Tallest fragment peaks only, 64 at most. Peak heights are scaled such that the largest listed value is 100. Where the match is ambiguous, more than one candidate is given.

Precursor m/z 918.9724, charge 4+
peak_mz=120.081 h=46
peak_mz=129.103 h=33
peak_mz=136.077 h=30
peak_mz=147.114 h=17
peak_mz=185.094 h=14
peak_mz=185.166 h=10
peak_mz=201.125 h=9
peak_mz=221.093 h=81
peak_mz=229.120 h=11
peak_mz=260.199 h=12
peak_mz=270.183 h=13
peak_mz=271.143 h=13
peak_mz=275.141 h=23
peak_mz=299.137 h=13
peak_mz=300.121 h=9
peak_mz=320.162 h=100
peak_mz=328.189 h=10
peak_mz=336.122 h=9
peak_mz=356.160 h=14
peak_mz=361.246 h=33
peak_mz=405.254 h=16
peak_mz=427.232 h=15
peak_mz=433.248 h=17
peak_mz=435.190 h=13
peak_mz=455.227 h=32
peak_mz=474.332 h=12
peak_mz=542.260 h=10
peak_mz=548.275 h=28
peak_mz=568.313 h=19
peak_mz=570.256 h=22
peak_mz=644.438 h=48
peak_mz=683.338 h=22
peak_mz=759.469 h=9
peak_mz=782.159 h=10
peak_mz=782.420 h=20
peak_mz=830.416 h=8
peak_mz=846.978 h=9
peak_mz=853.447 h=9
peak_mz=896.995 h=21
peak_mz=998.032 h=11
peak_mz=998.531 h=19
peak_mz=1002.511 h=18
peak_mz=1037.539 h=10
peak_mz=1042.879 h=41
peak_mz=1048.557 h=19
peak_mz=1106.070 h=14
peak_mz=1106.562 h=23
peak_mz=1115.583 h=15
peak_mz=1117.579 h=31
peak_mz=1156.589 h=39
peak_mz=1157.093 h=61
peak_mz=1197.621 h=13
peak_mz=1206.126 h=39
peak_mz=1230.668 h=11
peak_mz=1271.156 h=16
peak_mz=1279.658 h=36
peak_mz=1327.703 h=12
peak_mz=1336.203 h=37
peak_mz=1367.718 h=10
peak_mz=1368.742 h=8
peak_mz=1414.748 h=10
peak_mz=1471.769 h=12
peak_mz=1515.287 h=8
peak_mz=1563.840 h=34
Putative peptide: YGVIDPSNGVIFVTDTSDTKPVHIDENN(+0.98)GLITIK 98%
Modified residues: deamidation on N28 | Molecular formula: C163H258N40O56 | Calculated monoisotopic mass: 3671.8570 Da | Bond coverage: 22 of 33 | Source protein: Protein 4.1 homolog isoform X1 (LOC113494423, A0A7E5VJS5) | Residues the ladder does not order: Y1-G2, P6-V10, S17-D18, T19-K20, P21-V22, D25-N27, G29-L30
Marked peaks: 120.081 -> F immonium | 129.103 -> y1-H2O | 136.077 -> Y immonium | 147.114 -> y1 | 185.094 -> internal PS | 201.125 -> internal VT | 221.093 -> b2 | 229.120 -> internal ID | 260.199 -> y2 | 270.183 -> internal GVI | 271.143 -> internal NGV | 299.137 -> internal PSN | 300.121 -> internal DPS | 320.162 -> b3 | 328.189 -> internal VID | 356.160 -> internal PSNG | 361.246 -> y3 | 405.254 -> a4 | 433.248 -> b4 | 455.227 -> internal PSNGV | 474.332 -> y4 | 548.275 -> b5 | 568.313 -> internal PSNGVI | 644.438 -> y6 | 759.469 -> y7 | 782.420 -> y14 2+ | 853.447 -> y23 3+ | 896.995 -> y16 2+ | 998.032 -> y18 2+ | 998.531 -> y18 2+ iso1 | 1048.557 -> y19 2+ | 1106.070 -> y20 2+ | 1106.562 -> y20 2+ iso1 | 1115.583 -> b11 | 1117.579 -> y10 | 1156.589 -> y21 2+ | 1157.093 -> y21 2+ iso1 | 1197.621 -> y22-NH3 2+ | 1206.126 -> y22 2+ | 1230.668 -> y11 | 1271.156 -> y23-NH3 2+ | 1279.658 -> y23 2+ | 1327.703 -> y24-NH3 2+ | 1336.203 -> y24 2+ | 1367.718 -> y12 | 1563.840 -> y14

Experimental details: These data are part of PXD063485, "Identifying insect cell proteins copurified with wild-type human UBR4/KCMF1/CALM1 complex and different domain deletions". The sample was prepared from Trichoplusia ni. The sample: strain: High Five cells; material: purified recombinant human UBR4/KCMF1/CALM1 complex with copurified insect proteins; extract: HisTrap affinity and size-exclusion purification. Enzyme used for proteolysis: trypsin. Instrument: Orbitrap Exploris 480; fragmentation: HCD.